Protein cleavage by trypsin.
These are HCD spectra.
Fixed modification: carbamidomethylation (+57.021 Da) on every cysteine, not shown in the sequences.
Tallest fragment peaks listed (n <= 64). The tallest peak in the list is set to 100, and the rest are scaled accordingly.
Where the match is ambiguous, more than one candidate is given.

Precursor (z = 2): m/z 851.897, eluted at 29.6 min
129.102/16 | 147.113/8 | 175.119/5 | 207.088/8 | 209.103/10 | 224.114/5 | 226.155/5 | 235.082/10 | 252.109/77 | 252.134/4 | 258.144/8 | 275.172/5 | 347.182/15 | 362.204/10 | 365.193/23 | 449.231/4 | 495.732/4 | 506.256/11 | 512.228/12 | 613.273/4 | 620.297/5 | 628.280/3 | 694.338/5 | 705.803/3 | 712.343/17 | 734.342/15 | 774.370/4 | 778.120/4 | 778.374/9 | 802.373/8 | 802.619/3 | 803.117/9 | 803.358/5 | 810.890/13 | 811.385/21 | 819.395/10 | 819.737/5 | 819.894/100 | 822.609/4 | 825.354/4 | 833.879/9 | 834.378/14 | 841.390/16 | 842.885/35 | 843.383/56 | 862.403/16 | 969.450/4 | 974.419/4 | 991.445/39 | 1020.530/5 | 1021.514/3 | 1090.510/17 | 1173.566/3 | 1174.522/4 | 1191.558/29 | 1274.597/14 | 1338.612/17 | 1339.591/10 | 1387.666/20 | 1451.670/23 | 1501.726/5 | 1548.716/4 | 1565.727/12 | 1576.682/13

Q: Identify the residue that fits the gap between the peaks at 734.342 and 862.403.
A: They sit 128.061 apart, and that matches glutamine (Q) (residue mass 128.059).

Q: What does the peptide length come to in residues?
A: 15 residues long.

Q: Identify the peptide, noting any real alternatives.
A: HNLM(ox)TVEQNNGSSQK
Confidence: secure, 99%

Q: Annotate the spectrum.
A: y1-H2O at 129.10, y1 at 147.11, a2 at 224.11, b2-NH3 at 235.08, b2 at 252.11, y2-NH3 at 258.14, y2 at 275.17, b3-H2O at 347.18, y3 at 362.20, b3 at 365.19, y4 at 449.23, y5 at 506.26, b4 at 512.23, b5 at 613.27, y6 at 620.30, b6-H2O at 694.34, b13-H2O 2+ at 705.80, b6 at 712.34, y7 at 734.34, prec-CH4SO 2+ at 819.89, b7 at 841.39, prec-H2O 2+ at 842.89, prec-NH3 2+ at 843.38, y8 at 862.40, b8 at 969.45, y9-NH3 at 974.42, y9 at 991.45, y10 at 1090.51, y11-NH3 at 1174.52, y11 at 1191.56, y12-CH4SO at 1274.60, y12 at 1338.61, y13 at 1451.67, y14-CH4SO at 1501.73, y14 at 1565.73

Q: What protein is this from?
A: Serine/threonine-protein kinase PRP4 homolog (PRP4K, Q13523), residues 611 to 625.

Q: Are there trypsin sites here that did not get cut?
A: Zero.

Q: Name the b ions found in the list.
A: b2, b3, b4, b5, b6, b7 and b8.

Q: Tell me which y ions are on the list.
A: y1, y2, y3, y4, y5, y6, y7, y8, y9, y10, y11, y12, y13 and y14.